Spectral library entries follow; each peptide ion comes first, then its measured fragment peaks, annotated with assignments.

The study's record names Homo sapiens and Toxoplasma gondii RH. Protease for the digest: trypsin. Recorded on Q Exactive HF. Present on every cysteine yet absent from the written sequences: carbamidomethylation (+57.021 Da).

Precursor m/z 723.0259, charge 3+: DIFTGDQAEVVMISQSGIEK
120.081   97 F immonium
129.103   63 y1-H2O
201.124   146 a2
229.118   63 b2
446.262   68 y4
533.293   117 y5
543.257   64
628.282   78
632.356   104
642.350   209
661.353   95 y6
708.372   127
713.357   91
727.346   152
740.405   92
748.383   897 y7
769.473   78
791.426   119
818.443   138
830.380   91 b8-H2O
842.380   92
846.370   111
848.381   249 b8
861.471   769 y8
864.447   124
874.493   79
877.392   155
901.510   99
929.438   152
934.452   213
938.495   132
962.509   520
967.528   119
977.434   158 b9
990.480   249
992.510   1000 y9
1023.481   131
1068.542   333
1091.564   422 y10
1110.589   149
Reliability: very strong